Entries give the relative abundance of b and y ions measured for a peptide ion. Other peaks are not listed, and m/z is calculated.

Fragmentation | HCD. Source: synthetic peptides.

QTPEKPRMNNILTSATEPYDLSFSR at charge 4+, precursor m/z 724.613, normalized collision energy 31
175.119 43 y1
230.114 58 b2
262.151 14 y2
409.219 38 y3
492.743 386 y8++
496.251 128 y4
598.796 29 b10++
609.336 133 y5
655.338 40 b11++
711.880 51 b12++
724.362 999 y6
724.697 150 b19+++
762.404 61 b13++
805.920 41 b14++
841.438 55 b15++
887.426 123 y7
891.962 40 b16++
956.483 87 b17++
964.473 27 y17++
984.479 456 y8
1113.521 31 y9

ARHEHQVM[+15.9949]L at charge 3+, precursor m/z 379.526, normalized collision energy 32
132.102 54 y1
228.146 65 b2
247.627 10 b4++
279.137 9 y2
316.157 263 b5++
322.165 9 y5++
365.204 91 b3
380.186 999 b6++
429.720 143 b7++
494.247 151 b4
503.238 9 b8++
631.306 375 b5
759.365 46 b6
858.433 6 b7

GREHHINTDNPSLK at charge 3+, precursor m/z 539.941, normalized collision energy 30
147.113 232 y1
260.197 126 y2
309.149 999 b5++
343.172 84 b3
365.691 645 b6++
422.712 384 b7++
444.282 111 y4
473.236 69 b8++
480.231 526 b4
501.267 89 y9++
530.750 375 b9++
558.325 180 y5
569.796 304 y10++
587.771 516 b10++
617.290 501 b5
636.297 79 b11++
638.326 161 y11++
673.352 109 y6
679.813 414 b12++
730.374 77 b6
736.355 159 b13++
774.399 183 y7
888.442 894 y8
1001.526 214 y9

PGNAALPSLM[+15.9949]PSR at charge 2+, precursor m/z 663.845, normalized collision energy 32
155.081 118 b2
175.119 111 y1
269.124 296 b3
340.162 256 b4
359.204 97 y3
402.208 34 y7++
411.199 292 b5
506.239 39 y4
524.283 176 b6
803.408 999 y7
916.492 172 y8
987.529 131 y9
1058.566 61 y10
1229.631 40 y12

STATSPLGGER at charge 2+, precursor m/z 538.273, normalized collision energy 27
175.119 26 y1
189.087 244 b2
260.124 70 b3
266.148 2 y5++
304.162 6 y2
314.674 134 y6++
358.190 88 y7++
361.172 122 b4
408.714 16 y8++
418.204 111 y4
444.233 37 y9++
448.204 40 b5
494.757 15 y10++
531.289 47 y5
545.257 3 b6
628.341 999 y6
658.341 4 b7
715.362 559 b8
715.373 559 y7
772.384 4 b9
816.421 478 y8
887.458 428 y9
988.506 3 y10

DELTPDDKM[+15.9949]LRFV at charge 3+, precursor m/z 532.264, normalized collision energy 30
118.086 20 y1
245.077 420 b2
265.155 11 y2
358.161 64 b3
405.239 20 y6++
421.256 20 y3
459.209 42 b4
462.752 112 y7++
520.266 78 y8++
534.340 32 y4
568.792 999 y9++
619.316 487 y10++
675.858 276 y11++
681.375 40 y5
740.379 8 y12++
809.470 26 y6
924.497 25 y7
1039.524 20 y8
1136.577 56 y9

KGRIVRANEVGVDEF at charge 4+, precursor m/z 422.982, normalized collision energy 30
166.086 543 y1
186.124 4 b2
295.129 4 y2
342.205 38 b9+++
355.743 6 b6++
375.228 24 b10+++
394.235 56 b11+++
448.283 18 b8++
465.600 15 b13+++
512.804 288 b9++
562.338 119 b10++
566.246 28 y5
590.849 999 b11++
640.383 236 b12++
697.897 726 b13++

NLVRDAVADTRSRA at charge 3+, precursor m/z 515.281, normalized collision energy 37
228.134 136 b2
246.156 10 y2
295.672 999 y5++
299.669 10 b5++
327.203 99 b3
333.188 31 y3
353.186 13 y6++
438.238 28 y8++
473.757 42 y9++
531.270 44 y10++
598.331 37 b5
669.368 45 b6
768.436 15 b7
839.473 12 b8
954.500 280 b9

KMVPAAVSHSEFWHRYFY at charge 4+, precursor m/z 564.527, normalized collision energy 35
182.081 999 y1
260.143 74 b2
329.150 47 y2
359.211 108 b3
393.190 53 y5++
456.264 18 b4
486.230 24 y6++
491.223 51 y10+++
504.768 8 b10++
520.234 48 y11+++
527.301 124 b5
553.256 18 y12+++
559.764 10 y7++
598.338 148 b6
632.965 196 y15+++
648.314 93 y4
665.988 18 y16+++
667.801 50 y9++
692.009 15 b17+++
697.407 22 b7
736.331 86 y10++
779.847 118 y11++
785.373 126 y5
829.381 66 y12++
864.900 91 y13++
900.418 90 y14++
948.944 86 y15++
971.452 38 y6
1118.521 20 y7
1247.563 18 y8
1334.595 20 y9

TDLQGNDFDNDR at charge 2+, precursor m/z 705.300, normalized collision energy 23
175.119 76 y1
217.082 279 b2
290.146 43 y2
330.166 276 b3
404.189 94 y3
458.225 253 b4
515.246 72 b5
519.216 170 y4
540.721 266 y9++
597.263 521 y10++
629.289 27 b6
654.776 21 y11++
666.284 203 y5
744.316 39 b7
781.311 189 y6
891.384 22 b8
895.354 177 y7
952.375 999 y8
1080.434 267 y9
1193.518 62 y10

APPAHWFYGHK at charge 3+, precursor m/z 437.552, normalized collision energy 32
147.113 244 y1
169.097 412 b2
284.172 127 y2
326.166 24 y5++
341.193 123 y3
419.206 55 y6++
474.246 26 b5
487.735 665 y7++
504.257 209 y4
514.243 45 b9++
523.254 214 y8++
571.780 999 y9++
620.307 234 y10++
651.325 284 y5
837.404 365 y6
974.463 110 y7
1027.479 21 b9
1045.500 62 y8

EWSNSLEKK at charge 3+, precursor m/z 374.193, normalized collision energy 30
138.108 15 y2++
147.113 462 y1
259.171 35 y4++
275.208 602 y2
302.687 146 y5++
316.129 11 b2
359.708 249 y6++
403.224 818 y7++
404.250 364 y3
496.264 43 y8++
517.334 363 y4
604.366 999 y5
718.409 118 y6
805.441 98 y7

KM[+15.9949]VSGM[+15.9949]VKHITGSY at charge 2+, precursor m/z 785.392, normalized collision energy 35
182.081 455 y1
269.113 539 y2
276.138 608 b2
326.135 88 y3
375.206 289 b3
427.182 323 y4
462.238 130 b4
515.762 162 b9++
572.304 447 b10++
622.828 236 b11++
677.325 999 y6
694.855 215 b13++
805.420 455 y7
893.458 217 b8
904.489 250 y8
1108.546 286 y10
1195.578 398 y11
1294.646 200 y12